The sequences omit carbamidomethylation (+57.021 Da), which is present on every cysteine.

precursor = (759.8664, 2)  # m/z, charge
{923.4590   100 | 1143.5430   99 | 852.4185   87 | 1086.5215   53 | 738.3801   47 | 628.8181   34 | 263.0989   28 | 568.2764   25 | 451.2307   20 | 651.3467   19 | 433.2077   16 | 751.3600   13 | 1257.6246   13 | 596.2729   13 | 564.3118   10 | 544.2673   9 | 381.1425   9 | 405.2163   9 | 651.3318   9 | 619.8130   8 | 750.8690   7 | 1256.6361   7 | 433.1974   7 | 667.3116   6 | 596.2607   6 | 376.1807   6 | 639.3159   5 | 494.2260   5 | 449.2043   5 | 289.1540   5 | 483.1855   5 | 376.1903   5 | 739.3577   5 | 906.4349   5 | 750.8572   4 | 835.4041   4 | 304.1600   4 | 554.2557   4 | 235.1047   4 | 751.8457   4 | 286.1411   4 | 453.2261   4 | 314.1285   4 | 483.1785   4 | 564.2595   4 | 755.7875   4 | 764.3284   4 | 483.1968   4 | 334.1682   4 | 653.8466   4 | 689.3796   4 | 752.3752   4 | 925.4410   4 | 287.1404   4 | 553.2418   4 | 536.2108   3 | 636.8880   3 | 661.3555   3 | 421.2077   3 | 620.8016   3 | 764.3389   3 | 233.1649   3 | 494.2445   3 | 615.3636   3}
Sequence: FDIGYANSSIFER, secure
Formula: C69H99N17O22
Theoretical neutral mass: 1517.7151 Da
Mass error: +2.1 ppm
Protein: Uncharacterized protein (NEF87_003044, A0ABY6HW21)
Precursor neutral mass: 1517.718 Da
Stretches of unproven order: F1-D2, E12-R13
Peak labels: y(2) = 304.1600 | y(3) = 451.2307 | y(4) = 564.3118 | y(5) = 651.3467 | y(6) = 738.3801 | y(7) = 852.4185 | y(8) = 923.4590 | y(9) = 1086.5215 | y(10) = 1143.5430 | y(11) = 1256.6361 | y(11)^2+ = 628.8181 | b(2) = 263.0989 | b(3) = 376.1903 | b(4) = 433.2077 | b(5) = 596.2729 | b(6) = 667.3116 | y(7)-NH3 = 835.4041 | y(8)-NH3 = 906.4349 | y(8)-H2O^2+ = 453.2261 | y(11)-H2O^2+ = 619.8130 | b(7)-NH3 = 764.3284 | a(2) = 235.1047 | a(4) = 405.2163 | a(5) = 568.2764 | a(6) = 639.3159 | parent-H2O^2+ = 750.8572 | parent-NH3^2+ = 751.3600 | internal DIG = 286.1411 | internal DIGY = 449.2043

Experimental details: Organism(s): Candidatus Lokiarchaeum ossiferum. Recorded for this sample: material: formaldehyde-crosslinked cell lysate; treatment: anti-Lokiactin antibody pull-down; extract: immunoprecipitation, on-bead digest. Enzyme: trypsin. The measurements were made on timsTOF HT.